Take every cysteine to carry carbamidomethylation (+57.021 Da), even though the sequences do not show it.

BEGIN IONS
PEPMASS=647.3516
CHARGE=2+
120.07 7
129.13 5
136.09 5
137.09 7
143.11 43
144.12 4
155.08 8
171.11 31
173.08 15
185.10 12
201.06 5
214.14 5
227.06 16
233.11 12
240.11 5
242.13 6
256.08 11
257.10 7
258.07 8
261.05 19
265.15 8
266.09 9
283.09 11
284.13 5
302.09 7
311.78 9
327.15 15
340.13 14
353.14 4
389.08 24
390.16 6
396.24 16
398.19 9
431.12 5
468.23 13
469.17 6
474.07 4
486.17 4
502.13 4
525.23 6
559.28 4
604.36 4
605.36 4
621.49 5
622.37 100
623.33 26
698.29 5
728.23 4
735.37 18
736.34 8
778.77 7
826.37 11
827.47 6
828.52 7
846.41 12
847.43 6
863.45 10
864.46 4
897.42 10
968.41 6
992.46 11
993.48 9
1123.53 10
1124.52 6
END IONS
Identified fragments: 155.08 y1; 283.09 y2; 396.24 y3; 525.23 y4; 622.37 y5; 311.78 y5 2+; 735.37 y6; 863.45 y7; 992.46 y8; 1123.53 y9; 171.11 b2; 302.09 b3; 431.12 b4; 559.28 b5; 137.09 y1-H2O; 265.15 y2-H2O; 266.09 y2-NH3; 604.36 y5-H2O; 846.41 y7-NH3; 143.11 a2; 623.33 y5 M+1; 736.34 y6 M+1; 847.43 y7-NH3 M+1; 864.46 y7 M+1; 1124.52 y9 M+1
Assignment: AVMEQIPEIQK[Label:13C(6)15N(2)] (prob. 99%)
Elemental formula: C50[13C]6H96N12[15N]2O18S
Mass error: -0.3 ppm
Backbone bonds with an ion: 9 of 10
Protein's organism: Homo sapiens
Precursor neutral mass: 1292.689 Da
Order taken from the database: A1-V2

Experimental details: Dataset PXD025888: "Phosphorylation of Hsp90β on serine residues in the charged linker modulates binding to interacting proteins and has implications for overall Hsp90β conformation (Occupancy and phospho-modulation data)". The material is from Homo sapiens. Hsp90β immunopurified, SDS-PAGE, trypsin/LysC digestion, SILAC heavy reference mixed 1:1; or miST digestion with TiO2 phosphopeptide enrichment. Orbitrap Fusion, nanoLC C18, PRM or DDA. For these measurements the instrument was Orbitrap Fusion. Fragment masses are of low resolution, good to about 0.5 m/z.